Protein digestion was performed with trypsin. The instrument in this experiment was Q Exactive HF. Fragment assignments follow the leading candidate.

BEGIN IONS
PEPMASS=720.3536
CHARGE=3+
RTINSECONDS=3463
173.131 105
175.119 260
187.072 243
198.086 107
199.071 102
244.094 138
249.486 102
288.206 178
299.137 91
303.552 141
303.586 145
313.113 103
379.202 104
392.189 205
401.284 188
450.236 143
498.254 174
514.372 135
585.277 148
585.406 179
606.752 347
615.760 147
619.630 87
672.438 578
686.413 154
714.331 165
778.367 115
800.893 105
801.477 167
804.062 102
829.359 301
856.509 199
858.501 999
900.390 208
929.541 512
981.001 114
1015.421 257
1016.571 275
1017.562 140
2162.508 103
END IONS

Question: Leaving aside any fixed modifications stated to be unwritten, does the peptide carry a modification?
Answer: No, none.

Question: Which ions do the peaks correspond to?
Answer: 175.12 y1, 288.21 y2, 401.28 y3, 514.37 y4, 585.41 y5, 672.44 y6, 801.48 y7, 858.50 y8, 929.54 y9, 1016.57 y10, 498.25 b5, 585.28 b6, 714.33 b7, 829.36 b8, 900.39 b9, 1015.42 b10, 187.07 internal-DA, 244.09 internal-DQ

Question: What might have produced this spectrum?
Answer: LPTDASEDADQSAGESAILLR (99%)

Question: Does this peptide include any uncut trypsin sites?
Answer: Missed sites: 0.

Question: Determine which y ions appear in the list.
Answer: y1, y2, y3, y4, y5, y6, y7, y8, y9 and y10.

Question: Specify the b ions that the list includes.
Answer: b5, b6, b7, b8, b9 and b10.